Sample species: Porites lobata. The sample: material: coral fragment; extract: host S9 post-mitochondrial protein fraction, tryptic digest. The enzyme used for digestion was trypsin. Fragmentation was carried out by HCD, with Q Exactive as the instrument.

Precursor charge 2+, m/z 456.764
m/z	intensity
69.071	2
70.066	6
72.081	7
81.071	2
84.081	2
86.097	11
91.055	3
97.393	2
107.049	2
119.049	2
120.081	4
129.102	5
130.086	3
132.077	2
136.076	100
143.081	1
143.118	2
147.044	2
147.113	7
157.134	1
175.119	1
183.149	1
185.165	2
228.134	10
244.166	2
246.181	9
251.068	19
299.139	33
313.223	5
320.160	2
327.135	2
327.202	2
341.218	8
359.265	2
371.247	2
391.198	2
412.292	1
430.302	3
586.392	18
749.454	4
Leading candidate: YYGVAIVK
Confidence: very high, 99%
Formula: C45H69N9O11; Calculated monoisotopic mass: 911.5117 Da; Share of listed intensity explained: 78%; Bond coverage: 6 of 7; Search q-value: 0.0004; Protein match: Transferrin-like domain-containing protein (PLOB_00008571, A0ABN8NAB6); Taxon: Porites lobata; Precursor neutral mass: 911.513 Da; Order not fixed by the main ion series: G3-V4
Explained peaks:
69.071	2	?
70.066	6	?
72.081	7	V immonium
81.071	2	?
84.081	2	K-NH3 immonium
86.097	11	L/I immonium
91.055	3	?
97.393	2	?
107.049	2	?
119.049	2	?
120.081	4	?
129.102	5	y1-H2O
130.086	3	y1-NH3
132.077	2	?
136.076	100	Y immonium
143.081	1	?
143.118	2	?
147.044	2	?
147.113	7	y1
157.134	1	?
175.119	1	?
183.149	1	?
185.165	2	?
228.134	10	int(GVA)
244.166	2	?
246.181	9	y2
251.068	19	?
299.139	33	a2
313.223	5	?
320.160	2	int(YGV)
327.135	2	b2
327.202	2	?
341.218	8	int(GVAI)
359.265	2	y3
371.247	2	?
391.198	2	int(YGVA)
412.292	1	y4-H2O
430.302	3	y4
586.392	18	y6
749.454	4	y7